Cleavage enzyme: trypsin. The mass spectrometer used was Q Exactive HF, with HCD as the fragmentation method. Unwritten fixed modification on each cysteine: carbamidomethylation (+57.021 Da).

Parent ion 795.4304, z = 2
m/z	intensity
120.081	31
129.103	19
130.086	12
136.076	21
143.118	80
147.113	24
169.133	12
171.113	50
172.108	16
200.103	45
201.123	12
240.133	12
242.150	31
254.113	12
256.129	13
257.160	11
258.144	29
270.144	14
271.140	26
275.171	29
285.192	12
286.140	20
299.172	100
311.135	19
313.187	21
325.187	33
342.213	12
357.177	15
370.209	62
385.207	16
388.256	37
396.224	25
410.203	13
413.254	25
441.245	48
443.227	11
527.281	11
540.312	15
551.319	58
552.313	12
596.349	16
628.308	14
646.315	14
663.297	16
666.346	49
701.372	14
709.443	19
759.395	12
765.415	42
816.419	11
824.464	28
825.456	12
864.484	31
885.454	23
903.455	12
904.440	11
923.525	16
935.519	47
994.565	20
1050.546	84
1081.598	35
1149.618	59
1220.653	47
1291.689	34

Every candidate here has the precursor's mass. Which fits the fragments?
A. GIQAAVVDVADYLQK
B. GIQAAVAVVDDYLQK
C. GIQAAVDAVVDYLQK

C. The b and y ions that match come to 14 for A, 14 for B and 17 for C.

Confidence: near certain
Peak annotations:
ion	m/z
y1-H2O+	129.103
y1-NH3+	130.086
immonium Y	136.076
a2+	143.118
y1+	147.113
b2+	171.113
int(QA-CO)	172.108
int(QA)	200.103
int(IQ)	242.150
y2-H2O+	257.160
y2-NH3+	258.144
int(QAA)	271.140
y2+	275.171
int(AVD)	286.140
b3+	299.172
int(IQA)	313.187
a4+	342.213
int(AAVD)	357.177
b4+	370.209
int(VDAV)	385.207
y3+	388.256
a5+	413.254
b5+	441.245
b6+	540.312
y4+	551.319
y5+	666.346
y13-H2O++	701.372
y6+	765.415
y7+	864.484
y8+	935.519
y9+	1050.546
y10+	1149.618
y11+	1220.653
y12+	1291.689